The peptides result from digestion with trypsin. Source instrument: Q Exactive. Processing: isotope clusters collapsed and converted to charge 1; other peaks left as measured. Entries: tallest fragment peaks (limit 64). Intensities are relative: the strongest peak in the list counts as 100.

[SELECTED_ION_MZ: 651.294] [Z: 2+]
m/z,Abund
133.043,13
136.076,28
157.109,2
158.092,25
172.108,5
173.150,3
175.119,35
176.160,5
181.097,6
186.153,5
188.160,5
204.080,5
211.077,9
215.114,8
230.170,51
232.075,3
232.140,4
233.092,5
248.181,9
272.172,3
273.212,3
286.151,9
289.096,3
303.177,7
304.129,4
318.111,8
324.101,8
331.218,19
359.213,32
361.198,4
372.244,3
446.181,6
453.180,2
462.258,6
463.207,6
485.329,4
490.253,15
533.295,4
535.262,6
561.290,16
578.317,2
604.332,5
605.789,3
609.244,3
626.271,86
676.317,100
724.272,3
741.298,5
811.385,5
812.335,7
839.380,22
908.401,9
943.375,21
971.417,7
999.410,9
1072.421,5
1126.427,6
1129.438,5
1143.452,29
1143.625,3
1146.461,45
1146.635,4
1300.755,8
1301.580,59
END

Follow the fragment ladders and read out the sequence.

For precursor m/z 651.294 and charge 2+: neutral mass 1300.573 Da.

Take water plus a proton (19.018) as the start and read the y series from the C-terminus:
y1 175.119: +156.101 = R
y2 232.140: +57.021 = G
y3 303.177: +71.037 = A
y4 463.207: +160.030 = C(+57.02)
y5 626.271: +163.064 = Y
y6 741.298: +115.027 = D
y7 812.335: +71.037 = A
y8 943.375: +131.040 = M
The whole peptide (MH+) lies 358.21 above the last y ion, matching E with the terminal +229.16

b series | from N-terminus | start H+ (1.007):
b1 359.213: +358.206 = E with the terminal +229.16
b2 490.253: +131.040 = M
b3 561.290: +71.037 = A
b4 676.317: +115.027 = D
b5 839.380: +163.063 = Y
b6 999.410: +160.030 = C(+57.02)
Between the last b ion and the whole peptide (MH+ - H2O): 284.16 = possibly Q + R (order not shown)

The spectrum matches [+229.1629]-EMADYC[+57.0215]AGR, whose calculated mass is 1300.574 Da.

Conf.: very high
What each peak is: 133.043 [immonium C(cam)], 136.076 [immonium Y], 157.109 [y1-H2O], 158.092 [y1-NH3], 175.119 [y1], 204.080 [internal C[+57.0215]A-CO], 215.114 [y2-NH3], 230.170 [tag ion], 232.075 [internal C[+57.0215]A], 232.140 [y2], 286.151 [y3-NH3], 289.096 [internal C[+57.0215]AG], 303.177 [y3], 318.111 [internal MAD], 324.101 [internal YC[+57.0215]], 331.218 [a1], 359.213 [b1], 446.181 [y4-NH3], 462.258 [a2], 463.207 [y4], 490.253 [b2], 533.295 [a3], 561.290 [b3], 609.244 [y5-NH3], 626.271 [y5], 676.317 [b4], 724.272 [y6-NH3], 741.298 [y6], 811.385 [a5], 812.335 [y7], 839.380 [b5], 943.375 [y8], 971.417 [a6], 999.410 [b6], 1301.580 [precursor]